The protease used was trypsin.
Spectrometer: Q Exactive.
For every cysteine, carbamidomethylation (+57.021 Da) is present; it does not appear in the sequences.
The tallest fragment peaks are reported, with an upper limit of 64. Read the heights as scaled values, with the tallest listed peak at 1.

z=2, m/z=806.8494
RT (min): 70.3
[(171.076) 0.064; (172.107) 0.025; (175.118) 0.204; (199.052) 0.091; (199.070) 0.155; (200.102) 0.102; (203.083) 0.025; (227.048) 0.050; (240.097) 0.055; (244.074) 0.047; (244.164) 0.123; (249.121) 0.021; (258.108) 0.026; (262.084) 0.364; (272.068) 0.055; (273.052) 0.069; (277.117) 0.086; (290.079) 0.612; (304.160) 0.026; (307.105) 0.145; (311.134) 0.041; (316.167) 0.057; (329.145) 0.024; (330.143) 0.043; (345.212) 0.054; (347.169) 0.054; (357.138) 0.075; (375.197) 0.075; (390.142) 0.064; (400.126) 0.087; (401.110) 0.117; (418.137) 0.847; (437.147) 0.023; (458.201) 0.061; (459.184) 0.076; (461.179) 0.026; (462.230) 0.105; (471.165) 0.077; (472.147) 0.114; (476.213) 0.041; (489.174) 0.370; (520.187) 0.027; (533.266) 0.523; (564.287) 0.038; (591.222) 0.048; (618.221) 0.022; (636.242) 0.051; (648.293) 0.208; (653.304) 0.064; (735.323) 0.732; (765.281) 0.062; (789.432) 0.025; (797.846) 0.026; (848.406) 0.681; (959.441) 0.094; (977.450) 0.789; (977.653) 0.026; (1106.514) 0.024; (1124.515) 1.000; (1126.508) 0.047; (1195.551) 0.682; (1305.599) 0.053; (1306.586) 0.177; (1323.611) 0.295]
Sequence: CEQAFELSDASAER
Estimated probability: 99%
PTMs: only the fixed ones | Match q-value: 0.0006 | Precursor neutral mass: 1611.684 Da
Fragment assignments: 1124.515 (y10), 418.137 (b3), 977.450 (y9), 735.323 (y7), 1195.551 (y11), 848.406 (y8), 290.079 (b2), 533.266 (y5), 489.174 (b4), 262.084 (a2), 1323.611 (y12), 648.293 (y6), 175.118 (y1), 1306.586 (y12-NH3), 401.110 (b3-NH3), 472.147 (b4-NH3), 462.230 (y4), 200.102 (internal QA), 959.441 (y9-H2O), 400.126 (b3-H2O), 277.117 (internal FE), 471.165 (b4-H2O), 375.197 (y3), 390.142 (a3), 653.304 (y12-H2O^2), 765.281 (b6), 240.097 (internal EQ-H2O), 272.068 (b2-H2O), 347.169 (internal QAF), 1305.599 (y12-H2O), 636.242 (b5), 476.213 (internal EQAF), 311.134 (internal EQA-H2O), 258.108 (internal EQ), 461.179 (a4), 304.160 (y2), 797.846 (parent-H2O^2), 172.107 (internal QA-CO), 329.145 (internal EQA), 1106.514 (y10-H2O), 249.121 (internal FE-CO)